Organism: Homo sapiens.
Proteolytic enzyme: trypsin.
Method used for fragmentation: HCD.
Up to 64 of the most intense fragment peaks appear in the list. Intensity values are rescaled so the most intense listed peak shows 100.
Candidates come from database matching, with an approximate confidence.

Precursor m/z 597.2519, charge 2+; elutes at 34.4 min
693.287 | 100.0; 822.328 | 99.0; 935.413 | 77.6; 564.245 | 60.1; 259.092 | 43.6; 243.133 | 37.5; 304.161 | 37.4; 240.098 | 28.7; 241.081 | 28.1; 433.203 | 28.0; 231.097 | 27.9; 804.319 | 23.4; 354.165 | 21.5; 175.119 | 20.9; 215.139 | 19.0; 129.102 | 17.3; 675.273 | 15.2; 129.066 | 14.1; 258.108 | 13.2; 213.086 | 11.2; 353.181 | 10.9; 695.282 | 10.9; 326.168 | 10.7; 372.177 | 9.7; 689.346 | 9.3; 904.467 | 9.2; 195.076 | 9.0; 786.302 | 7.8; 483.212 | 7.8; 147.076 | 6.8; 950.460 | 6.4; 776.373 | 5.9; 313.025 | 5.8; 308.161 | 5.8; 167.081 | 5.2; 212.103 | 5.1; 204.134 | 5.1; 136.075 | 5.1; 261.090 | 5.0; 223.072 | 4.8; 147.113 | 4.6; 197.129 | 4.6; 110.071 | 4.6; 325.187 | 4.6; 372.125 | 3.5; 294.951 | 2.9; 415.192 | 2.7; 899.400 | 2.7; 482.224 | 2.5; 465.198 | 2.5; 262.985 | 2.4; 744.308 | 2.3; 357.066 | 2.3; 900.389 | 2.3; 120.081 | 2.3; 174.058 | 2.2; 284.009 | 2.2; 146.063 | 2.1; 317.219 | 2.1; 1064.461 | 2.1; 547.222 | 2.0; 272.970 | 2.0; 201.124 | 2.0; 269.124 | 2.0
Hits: {"EQ(deam)LEEMEER": "99%"}
Mods: deamidation on Q2
Precursor mass error: -2.1 ppm
Cleavages seen: 8 of 8
From protein: Syncoilin (SYNC, Q9H7C4)
Species: Homo sapiens
Residues the ladder does not order: none
Ions assigned:
mz,ion
175.119,y1
215.139,internal Q(deam)L-28
231.097,a2
241.081,b2-18
243.133,internal Q(deam)L
259.092,b2
261.090,internal EM
304.161,y2
354.165,b3-18
372.177,b3
415.192,y3-18
433.203,y3
483.212,b4-18
547.222,y4-17
564.245,y4
675.273,y5-18
693.287,y5
804.319,y6-18
822.328,y6
935.413,y7
1064.461,y8